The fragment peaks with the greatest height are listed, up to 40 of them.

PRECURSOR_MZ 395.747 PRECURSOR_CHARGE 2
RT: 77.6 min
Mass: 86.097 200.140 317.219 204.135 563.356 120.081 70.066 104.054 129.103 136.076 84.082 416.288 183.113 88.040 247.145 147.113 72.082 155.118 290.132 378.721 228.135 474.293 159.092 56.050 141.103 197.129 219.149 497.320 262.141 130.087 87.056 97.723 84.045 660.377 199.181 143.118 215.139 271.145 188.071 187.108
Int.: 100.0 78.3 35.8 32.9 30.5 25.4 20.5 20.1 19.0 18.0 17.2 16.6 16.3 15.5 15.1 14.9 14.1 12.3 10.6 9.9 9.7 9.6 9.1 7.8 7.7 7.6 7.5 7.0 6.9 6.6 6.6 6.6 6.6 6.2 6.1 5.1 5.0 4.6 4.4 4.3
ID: NIFVIGK
Estimated confidence: 0.99
Next best: nothing close
Cleavages seen: 5 of 6
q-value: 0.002
Organism: Nematostella vectensis
Ions assigned: 86.097: immonium L/I, 200.140: a2, 317.219: y3, 204.135: y2, 563.356: y5, 120.081: immonium F, 129.103: y1-H2O, 84.082: immonium K-NH3, 416.288: y4, 247.145: int FV, 147.113: y1, 72.082: immonium V, 228.135: b2, 219.149: int FV-CO, 130.087: y1-NH3, 87.056: a1, 187.108: y2-NH3

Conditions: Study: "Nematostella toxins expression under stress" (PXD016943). Sampled organism(s): Nematostella vectensis. Three female polyps per tube frozen in liquid nitrogen, lysed in 8 M urea/400 mM ammonium bicarbonate, centrifuged, BCA assay; 10 µg protein analysed by LC-MS/MS on Q Exactive Plus, label-free quantification, technical triplicates. Conditions of this sample: material: whole polyps (3 females pooled); strain: North Carolina population; treatment: control (20 °C, normal conditions). The protein sample was treated with trypsin for digestion. Fragmentation used: HCD.